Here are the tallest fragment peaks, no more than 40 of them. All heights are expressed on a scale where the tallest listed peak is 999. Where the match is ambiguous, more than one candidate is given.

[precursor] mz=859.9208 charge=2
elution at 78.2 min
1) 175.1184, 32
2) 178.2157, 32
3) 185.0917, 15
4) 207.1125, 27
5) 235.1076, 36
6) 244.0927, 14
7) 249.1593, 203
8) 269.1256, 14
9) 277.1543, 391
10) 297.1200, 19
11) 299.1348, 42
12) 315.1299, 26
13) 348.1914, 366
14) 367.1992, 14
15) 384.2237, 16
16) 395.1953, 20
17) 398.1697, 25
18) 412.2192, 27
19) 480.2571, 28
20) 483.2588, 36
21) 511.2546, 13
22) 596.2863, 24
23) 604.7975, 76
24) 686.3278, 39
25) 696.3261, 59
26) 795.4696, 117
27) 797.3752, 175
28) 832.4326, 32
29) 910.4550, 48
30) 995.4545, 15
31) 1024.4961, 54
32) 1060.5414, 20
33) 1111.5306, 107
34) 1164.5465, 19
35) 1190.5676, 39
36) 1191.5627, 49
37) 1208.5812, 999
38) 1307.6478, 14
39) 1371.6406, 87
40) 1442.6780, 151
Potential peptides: {"IYAYPSNITSETGFR": "99%"}
Theoretical neutral mass: 1717.8312 Da
Intensity explained: 89%
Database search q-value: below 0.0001
Source protein: Transmembrane protein 192 (TMEM192, Q8IY95)
Residues: 212-226
Order taken from the database: I1-Y2, S10-E11, T12-F14
Peak annotations: 175.1184 y1 | 480.2571 y4 | 696.3261 y6 | 797.3752 y7 | 910.4550 y8 | 1024.4961 y9 | 1111.5306 y10 | 1208.5812 y11 | 604.7975 y11^2+ | 1371.6406 y12 | 686.3278 y12^2+ | 1442.6780 y13 | 277.1543 b2 | 348.1914 b3 | 511.2546 b4 | 1190.5676 y11-H2O | 1191.5627 y11-NH3 | 596.2863 y11-NH3^2+ | 249.1593 a2 | 483.2588 a4 | 185.0917 internal-PS | 207.1125 internal-YA-CO | 235.1076 internal-YA | 299.1348 internal-PSN | 398.1697 internal-YAY | 412.2192 internal-PSNI

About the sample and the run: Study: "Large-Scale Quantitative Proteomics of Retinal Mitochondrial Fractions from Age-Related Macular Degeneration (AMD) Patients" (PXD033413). In terms of species, the sample is from Homo sapiens. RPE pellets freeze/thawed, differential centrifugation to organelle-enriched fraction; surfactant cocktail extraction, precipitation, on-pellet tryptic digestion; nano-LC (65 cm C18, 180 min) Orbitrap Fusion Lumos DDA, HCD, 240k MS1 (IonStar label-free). Recorded for this sample: material: retinal pigment epithelium, organelle-enriched fraction; clinical group: no AMD (Minnesota Grading System stage 1). Digest: trypsin. MS used: Orbitrap Fusion Lumos.